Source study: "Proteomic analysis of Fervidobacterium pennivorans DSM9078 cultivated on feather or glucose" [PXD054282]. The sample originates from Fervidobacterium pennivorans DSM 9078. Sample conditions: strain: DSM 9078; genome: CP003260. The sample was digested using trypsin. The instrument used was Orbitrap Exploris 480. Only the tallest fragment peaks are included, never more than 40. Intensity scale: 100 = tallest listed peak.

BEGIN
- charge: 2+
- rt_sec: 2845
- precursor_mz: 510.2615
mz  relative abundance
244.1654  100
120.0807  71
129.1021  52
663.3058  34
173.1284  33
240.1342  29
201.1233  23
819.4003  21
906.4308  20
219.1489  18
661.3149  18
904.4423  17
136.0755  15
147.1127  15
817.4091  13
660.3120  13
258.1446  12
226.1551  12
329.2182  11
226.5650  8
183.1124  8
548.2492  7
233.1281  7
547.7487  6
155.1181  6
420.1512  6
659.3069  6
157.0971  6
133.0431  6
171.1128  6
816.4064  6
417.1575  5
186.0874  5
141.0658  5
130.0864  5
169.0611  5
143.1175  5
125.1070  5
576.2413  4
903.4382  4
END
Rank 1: LSGVGGW(+3.99)DPK - fairly high, 85%
Mods: oxidation to kynurenine on W7
Elemental formula: C45H70N12O15
Error: +0.1 ppm
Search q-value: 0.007
Source protein: Peptidase family protein (Ferpe_1345, H9UD29)
Measured neutral mass: 1018.508 Da
Order taken from the database: G5-D8
Peak assignments: y1 (147.1127), y2 (244.1654), y6 (663.3058), y8 (819.4003), y9 (906.4308), b2 (201.1233), b3 (258.1446), y1-H2O (129.1021), y1-NH3 (130.0864), y2-H2O (226.1551), b2-H2O (183.1124), b3-H2O (240.1342), a2 (173.1284), GV internal (157.0971), GGW(+3.99)D internal (420.1512)